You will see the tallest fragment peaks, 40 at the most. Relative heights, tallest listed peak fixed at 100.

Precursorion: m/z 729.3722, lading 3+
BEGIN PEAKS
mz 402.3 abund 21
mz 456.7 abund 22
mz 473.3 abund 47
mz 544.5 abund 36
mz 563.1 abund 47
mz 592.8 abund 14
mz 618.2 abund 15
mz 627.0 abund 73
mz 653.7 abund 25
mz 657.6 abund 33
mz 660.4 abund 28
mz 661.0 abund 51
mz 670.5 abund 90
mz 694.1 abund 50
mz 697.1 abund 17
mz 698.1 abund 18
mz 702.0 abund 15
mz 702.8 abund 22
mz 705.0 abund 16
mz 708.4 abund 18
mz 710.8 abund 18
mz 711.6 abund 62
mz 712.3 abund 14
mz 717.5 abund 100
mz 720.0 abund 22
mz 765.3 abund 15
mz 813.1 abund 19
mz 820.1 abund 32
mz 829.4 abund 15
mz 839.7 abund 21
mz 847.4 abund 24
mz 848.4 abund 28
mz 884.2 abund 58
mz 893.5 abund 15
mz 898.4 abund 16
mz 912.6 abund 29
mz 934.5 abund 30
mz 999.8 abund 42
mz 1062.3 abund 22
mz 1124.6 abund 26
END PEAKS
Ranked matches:
  STTEEDALSKPDPSALAAVQR | near certain
Chemical formula: C91H152N26O36; Theoretical neutral mass: 2185.0863 Da; Error: +3.9 ppm; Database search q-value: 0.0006; Protein match: ZFP family member (Tb04.2L9.450, Q581V0)
What each peak is: [(670.5, "y13++"), (627.0, "y12++"), (884.2, "y17++ or b18-H2O++"), (473.3, "y4"), (563.1, "y11++"), (999.8, "y19++"), (544.5, "y5"), (657.6, "y6"), (820.1, "y16++"), (934.5, "b9"), (912.6, "y9"), (1124.6, "y11"), (847.4, "b8"), (402.3, "y3"), (813.1, "b16-H2O++"), (765.3, "b15++"), (829.4, "b8-H2O")]

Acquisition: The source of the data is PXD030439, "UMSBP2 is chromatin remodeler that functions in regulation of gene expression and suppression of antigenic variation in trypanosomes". Origin (species): Trypanosoma brucei. The sample: material: cell lysate; treatment: affinity pull-down with TbUMSBP2 bait; extract: high-salt eluate, SDS-PAGE gel band, tryptic digest. enzyme=trypsin. The mass spectrometer used was LTQ Orbitrap, with CID as the fragmentation method. Low-resolution MS/MS; allow 0.5 m/z on fragment masses.